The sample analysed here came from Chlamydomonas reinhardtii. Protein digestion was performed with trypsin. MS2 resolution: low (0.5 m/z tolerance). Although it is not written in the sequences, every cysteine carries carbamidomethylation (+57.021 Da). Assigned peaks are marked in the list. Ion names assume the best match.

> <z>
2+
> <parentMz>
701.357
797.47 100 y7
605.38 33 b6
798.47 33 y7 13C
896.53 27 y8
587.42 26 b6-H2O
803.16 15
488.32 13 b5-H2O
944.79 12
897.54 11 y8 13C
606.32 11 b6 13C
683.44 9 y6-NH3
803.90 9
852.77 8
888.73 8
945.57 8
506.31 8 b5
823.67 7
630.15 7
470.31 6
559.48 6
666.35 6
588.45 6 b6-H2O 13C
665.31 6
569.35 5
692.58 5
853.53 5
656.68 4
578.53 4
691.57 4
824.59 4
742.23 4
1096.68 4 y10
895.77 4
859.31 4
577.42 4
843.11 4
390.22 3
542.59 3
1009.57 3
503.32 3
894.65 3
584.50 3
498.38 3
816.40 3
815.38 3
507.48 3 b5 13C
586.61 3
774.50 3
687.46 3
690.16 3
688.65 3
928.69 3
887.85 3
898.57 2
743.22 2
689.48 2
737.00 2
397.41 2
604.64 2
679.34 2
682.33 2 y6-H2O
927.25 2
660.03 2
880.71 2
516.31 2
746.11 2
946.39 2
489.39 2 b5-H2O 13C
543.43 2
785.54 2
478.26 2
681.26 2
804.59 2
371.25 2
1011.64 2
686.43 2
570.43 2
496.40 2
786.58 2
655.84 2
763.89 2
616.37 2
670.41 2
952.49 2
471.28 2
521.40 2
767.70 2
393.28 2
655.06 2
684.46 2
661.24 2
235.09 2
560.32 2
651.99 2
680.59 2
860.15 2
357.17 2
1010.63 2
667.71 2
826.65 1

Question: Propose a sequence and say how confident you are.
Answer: SFASLVPYSGAFR (almost certain, 99%)